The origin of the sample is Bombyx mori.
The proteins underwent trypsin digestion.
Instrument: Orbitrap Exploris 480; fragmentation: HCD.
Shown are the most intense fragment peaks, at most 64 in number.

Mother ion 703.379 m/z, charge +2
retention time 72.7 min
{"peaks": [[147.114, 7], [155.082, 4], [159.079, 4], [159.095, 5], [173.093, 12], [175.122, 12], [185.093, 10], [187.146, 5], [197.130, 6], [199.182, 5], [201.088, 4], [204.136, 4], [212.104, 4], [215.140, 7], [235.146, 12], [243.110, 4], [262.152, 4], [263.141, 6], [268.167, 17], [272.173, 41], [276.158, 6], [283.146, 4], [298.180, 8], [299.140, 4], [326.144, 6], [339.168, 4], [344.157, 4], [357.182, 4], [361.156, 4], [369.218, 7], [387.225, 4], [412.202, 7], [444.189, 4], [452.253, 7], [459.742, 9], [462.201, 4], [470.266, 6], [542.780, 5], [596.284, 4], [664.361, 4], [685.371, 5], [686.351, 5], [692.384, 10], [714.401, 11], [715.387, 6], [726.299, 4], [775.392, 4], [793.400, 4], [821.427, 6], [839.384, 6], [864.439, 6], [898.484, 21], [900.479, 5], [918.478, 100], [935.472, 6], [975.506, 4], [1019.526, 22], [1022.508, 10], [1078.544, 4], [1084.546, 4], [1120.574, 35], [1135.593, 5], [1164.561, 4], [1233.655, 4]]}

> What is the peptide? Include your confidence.
ATITTPETMVVSR
Posterior probability: 0.99
Not ruled out: nothing close

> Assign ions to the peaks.
ion	m/z
b2-H2O+	155.08
b2+	173.09
y1+	175.12
internal-TI-CO	187.15
internal-TI-H2O	197.13
internal-TI	215.14
y2+	262.15
b3-H2O+	268.17
b4-H2O+	369.22
b4+	387.23
y8++	459.74
b5-H2O+	470.27
y6+	692.38
y7+	821.43
y8-H2O+	900.48
y8+	918.48
y9+	1019.53
y10+	1120.57
y11+	1233.66

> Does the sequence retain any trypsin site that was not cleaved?
No missed sites.

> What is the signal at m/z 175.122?
That's y1+ at m/z 175.122, in other words the last residue (R), charge 1+.